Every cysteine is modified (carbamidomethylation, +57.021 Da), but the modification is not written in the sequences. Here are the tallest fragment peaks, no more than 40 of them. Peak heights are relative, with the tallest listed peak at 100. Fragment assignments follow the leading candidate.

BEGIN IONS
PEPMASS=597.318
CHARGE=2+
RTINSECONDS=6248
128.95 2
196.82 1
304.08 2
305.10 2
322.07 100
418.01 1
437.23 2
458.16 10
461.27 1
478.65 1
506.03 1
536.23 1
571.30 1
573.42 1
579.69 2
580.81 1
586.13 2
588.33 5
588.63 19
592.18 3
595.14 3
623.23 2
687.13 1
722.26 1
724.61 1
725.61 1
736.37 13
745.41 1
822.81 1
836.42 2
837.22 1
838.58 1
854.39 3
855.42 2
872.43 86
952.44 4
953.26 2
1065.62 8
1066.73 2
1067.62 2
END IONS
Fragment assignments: 322.07 is y2+, 437.23 is y3+, 623.23 is y4+, 736.37 is y5+, 952.44 is y7+, 1065.62 is y8+, 458.16 is b4+, 571.30 is b5+, 872.43 is b7+, 854.39 is b7-H2O+, 588.63 is precursor-H2O++, 953.26 is y7+ isotope, 1066.73 is y8+ isotope
Possible sequences: {"KLTDLWDFR": 0.99}
Modifications: none
Calculated monoisotopic mass: 1192.6241 Da
Bond coverage: 6 of 8
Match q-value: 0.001
Protein: DsrA: sulfite reductase, dissimilatory-type, subunit alpha (dsrA, K0ND70)
Protein's organism: Desulfobacula toluolica
Neutral mass: 1192.621 Da
Residues the ladder does not order: T3-D4, F8-R9

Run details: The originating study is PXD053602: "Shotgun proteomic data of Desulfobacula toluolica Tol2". The sample was prepared from Desulfobacula toluolica Tol2. The sample: strain: Tol2; material: cells. Digested with trypsin. The spectra were recorded on Bruker Daltonics amaZon series. MS2 resolution: low (0.5 m/z tolerance).